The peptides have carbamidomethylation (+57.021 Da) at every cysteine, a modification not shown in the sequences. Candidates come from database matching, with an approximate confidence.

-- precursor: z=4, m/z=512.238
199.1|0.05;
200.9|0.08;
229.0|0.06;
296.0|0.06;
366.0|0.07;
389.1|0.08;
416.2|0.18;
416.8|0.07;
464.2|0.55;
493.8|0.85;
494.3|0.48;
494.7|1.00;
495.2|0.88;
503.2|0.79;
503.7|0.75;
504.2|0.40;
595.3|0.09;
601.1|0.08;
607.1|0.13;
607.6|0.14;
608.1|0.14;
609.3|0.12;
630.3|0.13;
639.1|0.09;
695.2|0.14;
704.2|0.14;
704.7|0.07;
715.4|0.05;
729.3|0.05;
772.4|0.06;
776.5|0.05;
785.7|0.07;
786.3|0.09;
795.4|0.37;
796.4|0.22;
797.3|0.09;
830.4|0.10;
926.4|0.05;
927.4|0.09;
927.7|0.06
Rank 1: SDATYFKDLDNNASDELK
Confidence: 90%
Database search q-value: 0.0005
Protein match: Topoisomerase 1-associated factor 1 (TOF1, A6ZRH1)
Position in protein: 984-1001
Species: Saccharomyces cerevisiae
Stretches of unproven order: S1-L9, D10-N11, N12-K18
Explained peaks: 776.5: y7 | 503.2: y9 2+ | 795.4: b7-H2O

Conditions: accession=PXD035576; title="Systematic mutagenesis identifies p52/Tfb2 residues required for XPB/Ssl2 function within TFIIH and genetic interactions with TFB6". The sample analysed here came from Saccharomyces cerevisiae. The sample: material: Rad3-protein A immunoprecipitate (TFIIH) from whole-cell extract; medium: CSM minus leucine; extract: IgG pull-down, TEV elution, trypsin digest. The digesting enzyme was trypsin. The experiment used Orbitrap Eclipse as its mass spectrometer. Fragment tolerance: 0.5 m/z.